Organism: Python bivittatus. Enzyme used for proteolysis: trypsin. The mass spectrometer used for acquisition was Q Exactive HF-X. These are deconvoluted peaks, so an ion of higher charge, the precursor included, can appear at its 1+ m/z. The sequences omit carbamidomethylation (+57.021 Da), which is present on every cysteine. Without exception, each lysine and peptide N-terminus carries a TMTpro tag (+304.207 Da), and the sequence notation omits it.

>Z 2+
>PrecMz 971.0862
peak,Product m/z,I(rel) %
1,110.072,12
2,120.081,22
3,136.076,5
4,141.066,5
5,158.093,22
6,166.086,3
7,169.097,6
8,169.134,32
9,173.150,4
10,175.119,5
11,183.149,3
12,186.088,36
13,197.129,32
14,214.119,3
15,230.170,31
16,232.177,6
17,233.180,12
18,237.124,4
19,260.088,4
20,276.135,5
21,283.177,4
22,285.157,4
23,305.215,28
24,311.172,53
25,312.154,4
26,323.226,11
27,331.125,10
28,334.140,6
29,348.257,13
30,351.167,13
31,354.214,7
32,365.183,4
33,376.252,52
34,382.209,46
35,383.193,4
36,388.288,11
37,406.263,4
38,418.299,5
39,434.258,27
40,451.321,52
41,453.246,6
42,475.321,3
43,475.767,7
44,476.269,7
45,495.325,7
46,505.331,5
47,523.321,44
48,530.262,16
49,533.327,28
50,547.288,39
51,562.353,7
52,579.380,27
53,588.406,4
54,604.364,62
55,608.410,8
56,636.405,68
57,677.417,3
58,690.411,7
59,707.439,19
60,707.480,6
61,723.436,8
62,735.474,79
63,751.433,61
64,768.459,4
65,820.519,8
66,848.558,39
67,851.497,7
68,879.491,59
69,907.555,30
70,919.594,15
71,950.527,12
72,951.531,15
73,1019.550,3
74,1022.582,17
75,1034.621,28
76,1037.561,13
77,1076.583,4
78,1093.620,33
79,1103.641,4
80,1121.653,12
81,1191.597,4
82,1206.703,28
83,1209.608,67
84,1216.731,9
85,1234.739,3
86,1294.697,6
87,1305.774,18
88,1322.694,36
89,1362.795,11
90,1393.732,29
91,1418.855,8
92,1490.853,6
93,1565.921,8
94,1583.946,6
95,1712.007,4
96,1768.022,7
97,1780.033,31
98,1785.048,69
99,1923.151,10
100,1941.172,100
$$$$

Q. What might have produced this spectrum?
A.
  AFLVIADSLQQK (99%)

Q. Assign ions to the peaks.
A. imm F = 120.081; tag ion = 305.215; a1 = 348.257; b1 = 376.252; y1 = 451.321; a2 = 495.325; b2 = 523.321; y2-NH3 = 562.353; y2 = 579.380; a3 = 608.410; b3 = 636.405; y3-NH3 = 690.411; y3 = 707.439; a4 = 707.480; b4 = 735.474; y4 = 820.519; b5 = 848.558; y5 = 907.555; b6 = 919.594; y6 = 1022.582; b7 = 1034.621; y7-NH3 = 1076.583; y7 = 1093.620; b8-H2O = 1103.641; b8 = 1121.653; y8 = 1206.703; b9-H2O = 1216.731; b9 = 1234.739; y9 = 1305.774; b10 = 1362.795; y10 = 1418.855; b11 = 1490.853; y11 = 1565.921; precursor = 1941.172

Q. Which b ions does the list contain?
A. b1, b2, b3, b4, b5, b6, b7, b8, b9, b10 and b11.